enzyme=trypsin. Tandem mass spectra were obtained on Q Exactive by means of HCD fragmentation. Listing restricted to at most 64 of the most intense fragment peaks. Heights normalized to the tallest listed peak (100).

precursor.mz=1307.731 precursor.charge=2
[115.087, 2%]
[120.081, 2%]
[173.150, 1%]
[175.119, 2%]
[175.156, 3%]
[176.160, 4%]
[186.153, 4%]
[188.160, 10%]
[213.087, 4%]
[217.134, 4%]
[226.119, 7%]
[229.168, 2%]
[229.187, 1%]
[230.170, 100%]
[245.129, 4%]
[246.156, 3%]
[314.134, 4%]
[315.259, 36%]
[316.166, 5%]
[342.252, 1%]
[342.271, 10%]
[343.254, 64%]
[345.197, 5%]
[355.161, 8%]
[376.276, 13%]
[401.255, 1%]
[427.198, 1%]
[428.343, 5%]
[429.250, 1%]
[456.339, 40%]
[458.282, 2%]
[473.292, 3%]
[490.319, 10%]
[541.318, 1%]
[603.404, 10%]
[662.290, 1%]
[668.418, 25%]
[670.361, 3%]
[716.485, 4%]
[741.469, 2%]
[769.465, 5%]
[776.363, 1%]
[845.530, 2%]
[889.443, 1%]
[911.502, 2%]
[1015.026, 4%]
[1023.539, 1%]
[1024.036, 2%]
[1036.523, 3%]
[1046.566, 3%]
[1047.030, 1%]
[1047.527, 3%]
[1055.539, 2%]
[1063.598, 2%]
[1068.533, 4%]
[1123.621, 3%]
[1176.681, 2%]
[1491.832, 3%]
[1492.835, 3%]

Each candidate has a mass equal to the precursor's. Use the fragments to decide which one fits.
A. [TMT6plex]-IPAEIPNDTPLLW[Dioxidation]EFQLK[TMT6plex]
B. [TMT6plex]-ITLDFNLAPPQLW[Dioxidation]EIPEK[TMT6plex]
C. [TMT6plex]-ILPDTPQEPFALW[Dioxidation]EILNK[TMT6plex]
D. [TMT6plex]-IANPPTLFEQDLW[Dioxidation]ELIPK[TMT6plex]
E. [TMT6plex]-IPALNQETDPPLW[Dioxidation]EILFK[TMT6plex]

Select C ([TMT6plex]-ILPDTPQEPFALW[Dioxidation]EILNK[TMT6plex]). Compare the matched b and y ions: 2 for A, 2 for B, 13 for C, 2 for D and 2 for E.

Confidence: 0.90
Marked peaks:
mz,ion
120.081,F immonium
213.087,internal PD
217.134,internal PF-CO
226.119,internal PQ
230.170,intact tag
245.129,internal PF
314.134,internal PDT
315.259,a_1
316.166,internal PFA
343.254,b_1
355.161,internal PQE
376.276,y_1
428.343,a_2
429.250,internal PFAL
456.339,b_2
473.292,y_2-NH3
490.319,y_2
603.404,y_3
668.418,b_4
716.485,y_4
741.469,a_5
769.465,b_5
776.363,internal PFALW[Dioxidation]E
845.530,y_5
1046.566,y_6-NH3
1063.598,y_6
1123.621,b_8
1176.681,y_7
1491.832,y_10
1492.835,y_10 13C